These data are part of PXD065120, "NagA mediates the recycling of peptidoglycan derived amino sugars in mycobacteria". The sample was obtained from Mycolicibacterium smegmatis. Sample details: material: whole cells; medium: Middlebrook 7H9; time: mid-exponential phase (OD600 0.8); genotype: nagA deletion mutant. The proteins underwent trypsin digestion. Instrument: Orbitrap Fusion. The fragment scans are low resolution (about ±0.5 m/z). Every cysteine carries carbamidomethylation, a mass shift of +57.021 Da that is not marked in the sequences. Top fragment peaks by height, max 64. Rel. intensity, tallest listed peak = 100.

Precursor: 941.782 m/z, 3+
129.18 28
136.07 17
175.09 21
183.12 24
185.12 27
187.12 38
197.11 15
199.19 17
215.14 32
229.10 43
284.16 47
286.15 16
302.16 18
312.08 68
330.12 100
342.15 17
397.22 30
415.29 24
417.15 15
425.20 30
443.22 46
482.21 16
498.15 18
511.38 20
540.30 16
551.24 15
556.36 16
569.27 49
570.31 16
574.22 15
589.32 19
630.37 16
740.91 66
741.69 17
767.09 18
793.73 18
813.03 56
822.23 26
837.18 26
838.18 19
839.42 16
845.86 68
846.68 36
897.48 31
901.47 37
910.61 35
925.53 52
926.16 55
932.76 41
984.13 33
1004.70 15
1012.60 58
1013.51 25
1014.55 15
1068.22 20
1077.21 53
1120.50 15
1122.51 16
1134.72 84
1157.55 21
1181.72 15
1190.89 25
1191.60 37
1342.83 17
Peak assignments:
  284.16 y2
  482.21 y4
  569.27 y5
  740.91 y13 2+
  845.86 y15 2+
  910.61 y16 2+
  984.13 y17 2+
  1012.60 y18 2+
  1077.21 y19 2+
  1134.72 y20 2+
  1190.89 y21 2+
  229.10 b2
  330.12 b3
  443.22 b4
  556.36 b5
  822.23 b15 2+
  129.18 y1-H2O
  551.24 y5-H2O
  425.20 b4-H2O
  813.03 b15-H2O 2+
  302.16 a3
  570.31 y5 iso1
Best hit: IDTLLDEGFEPIPSDRPDEDSPTHK 99%
Mods: none
Molecular formula: C122H187N31O46
Calculated mass: 2822.3246 Da
Bond coverage: 14 of 24
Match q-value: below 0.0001
Taxon: Mycolicibacterium smegmatis
Observed mass: 2822.324 Da